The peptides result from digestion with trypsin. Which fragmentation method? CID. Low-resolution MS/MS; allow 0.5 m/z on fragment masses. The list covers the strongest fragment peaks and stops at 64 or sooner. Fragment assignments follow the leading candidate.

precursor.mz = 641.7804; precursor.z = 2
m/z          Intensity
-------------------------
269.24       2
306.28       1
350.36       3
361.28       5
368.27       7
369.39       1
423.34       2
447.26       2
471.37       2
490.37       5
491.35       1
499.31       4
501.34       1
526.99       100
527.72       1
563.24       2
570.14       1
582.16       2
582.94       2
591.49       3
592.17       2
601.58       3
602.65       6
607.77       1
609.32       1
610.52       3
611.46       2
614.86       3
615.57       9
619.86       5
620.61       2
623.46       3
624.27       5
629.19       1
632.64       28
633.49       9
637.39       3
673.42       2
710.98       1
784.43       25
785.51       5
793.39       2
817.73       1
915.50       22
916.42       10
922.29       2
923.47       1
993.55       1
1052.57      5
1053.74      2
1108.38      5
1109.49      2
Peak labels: 350.36 is b3-18, 361.28 is y3, 368.27 is b3, 369.39 is b3 13C, 471.37 is a4, 490.37 is y4, 491.35 is y4 13C, 499.31 is b4, 526.99 is y8(2+), 591.49 is y9(2+), 632.64 is precursor-18(2+), 637.39 is y5, 784.43 is y6, 785.51 is y6 13C, 793.39 is b6, 915.50 is y7, 916.42 is y7 13C, 1052.57 is y8, 1053.74 is y8 13C, 1108.38 is b9, 1109.49 is b9 13C
Hits:
- TEHMFFEADR (confidence 0.99)
PTMs: none
Elemental formula: C56H79N15O18S
Explained intensity: 75%
From protein: Pyruvate, phosphate dikinase (SAMN02745229_00955, A0A1M5W8Z3)
Location: 565-574
Precursor neutral mass: 1281.546 Da
Residues whose order the peaks leave open: A8-D9